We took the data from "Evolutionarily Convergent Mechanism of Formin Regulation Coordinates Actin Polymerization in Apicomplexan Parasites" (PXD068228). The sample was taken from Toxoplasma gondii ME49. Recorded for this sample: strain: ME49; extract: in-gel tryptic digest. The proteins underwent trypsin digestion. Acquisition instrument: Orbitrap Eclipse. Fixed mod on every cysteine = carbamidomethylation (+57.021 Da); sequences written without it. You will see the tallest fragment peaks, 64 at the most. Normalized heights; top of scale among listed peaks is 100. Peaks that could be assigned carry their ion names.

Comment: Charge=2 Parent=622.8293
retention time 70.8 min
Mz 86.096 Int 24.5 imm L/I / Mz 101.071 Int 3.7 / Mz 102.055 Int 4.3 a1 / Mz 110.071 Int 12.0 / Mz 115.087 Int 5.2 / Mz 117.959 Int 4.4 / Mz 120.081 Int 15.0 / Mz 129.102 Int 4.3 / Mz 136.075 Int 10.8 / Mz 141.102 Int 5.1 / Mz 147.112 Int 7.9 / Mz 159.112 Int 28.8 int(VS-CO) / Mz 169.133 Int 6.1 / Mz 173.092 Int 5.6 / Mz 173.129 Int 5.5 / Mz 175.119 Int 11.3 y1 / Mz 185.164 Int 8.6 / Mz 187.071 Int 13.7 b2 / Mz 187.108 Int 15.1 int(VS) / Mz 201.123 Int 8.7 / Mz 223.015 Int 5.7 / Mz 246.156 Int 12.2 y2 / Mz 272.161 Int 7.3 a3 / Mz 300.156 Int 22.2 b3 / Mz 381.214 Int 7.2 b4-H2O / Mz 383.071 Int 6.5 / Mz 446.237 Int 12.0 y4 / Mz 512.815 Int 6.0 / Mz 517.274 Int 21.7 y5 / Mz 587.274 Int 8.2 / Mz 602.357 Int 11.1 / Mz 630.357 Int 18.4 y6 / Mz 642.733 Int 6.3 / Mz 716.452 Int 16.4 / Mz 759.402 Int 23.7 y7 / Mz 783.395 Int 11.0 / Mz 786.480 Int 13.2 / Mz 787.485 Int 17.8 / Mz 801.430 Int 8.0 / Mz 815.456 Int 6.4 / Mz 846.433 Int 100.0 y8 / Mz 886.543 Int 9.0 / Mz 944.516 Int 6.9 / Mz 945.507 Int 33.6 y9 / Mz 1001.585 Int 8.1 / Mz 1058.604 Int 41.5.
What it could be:
  EGLVSELAAEAR, confident, 99%
Modifications: none; Chemical formula: C52H89N15O20; Theoretical neutral mass: 1243.6408 Da; Bonds covered: 9 of 11; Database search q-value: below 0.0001; Source protein: Tetratricopeptide repeat-containing protein (TGME49_262700, S8F4Q0); Position in protein: 812-823; Taxon: Toxoplasma gondii; Measured neutral mass: 1243.644 Da; Residues whose order the peaks leave open: E1-G2, A9-E10